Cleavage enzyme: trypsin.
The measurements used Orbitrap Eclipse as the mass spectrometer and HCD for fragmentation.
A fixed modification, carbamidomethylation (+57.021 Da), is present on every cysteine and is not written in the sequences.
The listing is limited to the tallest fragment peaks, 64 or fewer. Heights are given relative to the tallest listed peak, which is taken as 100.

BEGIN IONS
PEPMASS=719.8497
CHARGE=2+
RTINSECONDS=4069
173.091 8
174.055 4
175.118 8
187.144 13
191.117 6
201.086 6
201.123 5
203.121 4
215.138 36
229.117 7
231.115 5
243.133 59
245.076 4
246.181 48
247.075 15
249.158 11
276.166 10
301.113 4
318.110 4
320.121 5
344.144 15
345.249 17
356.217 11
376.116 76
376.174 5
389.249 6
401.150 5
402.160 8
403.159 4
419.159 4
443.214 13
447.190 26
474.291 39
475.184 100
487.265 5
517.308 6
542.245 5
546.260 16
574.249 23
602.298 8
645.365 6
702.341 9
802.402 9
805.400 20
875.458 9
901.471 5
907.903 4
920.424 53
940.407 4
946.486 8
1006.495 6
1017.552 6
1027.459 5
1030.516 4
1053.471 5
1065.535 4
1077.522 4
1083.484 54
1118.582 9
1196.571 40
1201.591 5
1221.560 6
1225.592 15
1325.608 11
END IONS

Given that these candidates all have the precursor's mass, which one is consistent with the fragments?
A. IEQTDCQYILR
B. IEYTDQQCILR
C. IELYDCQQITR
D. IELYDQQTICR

C fits best.

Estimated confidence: 99%
Labelled peaks:
* 175.118 = y1
* 276.166 = y2
* 389.249 = y3
* 517.308 = y4
* 645.365 = y5
* 805.400 = y6
* 920.424 = y7
* 1083.484 = y8
* 542.245 = y8^2
* 1196.571 = y9
* 1325.608 = y10
* 243.133 = b2
* 356.217 = b3
* 215.138 = a2